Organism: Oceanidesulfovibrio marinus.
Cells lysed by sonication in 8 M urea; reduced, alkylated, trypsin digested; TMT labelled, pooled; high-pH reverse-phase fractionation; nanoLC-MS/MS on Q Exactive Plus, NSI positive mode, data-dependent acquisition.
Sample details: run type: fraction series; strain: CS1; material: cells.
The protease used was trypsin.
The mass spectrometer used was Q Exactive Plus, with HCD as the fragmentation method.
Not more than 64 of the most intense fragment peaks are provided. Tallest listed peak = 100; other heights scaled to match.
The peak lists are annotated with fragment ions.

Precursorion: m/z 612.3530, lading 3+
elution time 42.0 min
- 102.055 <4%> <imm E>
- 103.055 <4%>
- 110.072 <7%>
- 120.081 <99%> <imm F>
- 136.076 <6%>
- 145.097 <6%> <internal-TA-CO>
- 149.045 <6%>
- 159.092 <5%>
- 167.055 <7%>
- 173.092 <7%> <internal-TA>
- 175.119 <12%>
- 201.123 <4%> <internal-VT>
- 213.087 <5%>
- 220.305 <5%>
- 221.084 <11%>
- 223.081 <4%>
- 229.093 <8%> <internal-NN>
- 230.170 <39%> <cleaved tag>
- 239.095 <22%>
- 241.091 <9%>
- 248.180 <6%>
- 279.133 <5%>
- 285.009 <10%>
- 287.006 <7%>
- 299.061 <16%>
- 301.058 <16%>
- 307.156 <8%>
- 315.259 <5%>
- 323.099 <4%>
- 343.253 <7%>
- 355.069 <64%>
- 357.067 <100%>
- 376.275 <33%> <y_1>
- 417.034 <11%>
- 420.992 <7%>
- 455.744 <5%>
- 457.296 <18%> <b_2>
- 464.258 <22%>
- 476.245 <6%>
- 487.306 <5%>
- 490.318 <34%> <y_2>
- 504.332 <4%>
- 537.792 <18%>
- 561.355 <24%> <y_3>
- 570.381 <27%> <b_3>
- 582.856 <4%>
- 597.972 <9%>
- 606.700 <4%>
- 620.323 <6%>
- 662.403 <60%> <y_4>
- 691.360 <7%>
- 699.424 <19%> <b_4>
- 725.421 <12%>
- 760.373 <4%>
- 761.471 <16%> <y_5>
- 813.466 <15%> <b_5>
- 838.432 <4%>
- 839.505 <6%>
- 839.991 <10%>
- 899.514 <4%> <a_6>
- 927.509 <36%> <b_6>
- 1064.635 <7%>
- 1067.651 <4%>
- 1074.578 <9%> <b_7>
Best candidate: [+229.1629]-NLLENNFVTANK[+229.1629] [98%]
Modified residues: a TMT 6/10/11-plex tag on the N-terminus and a TMT 6/10/11-plex tag on K12
Elemental formula: C76[13C]8H137N19[15N]2O24
Precursor mass error: +0.9 ppm
Intensity explained: 48%
Bond coverage: 10 of 11
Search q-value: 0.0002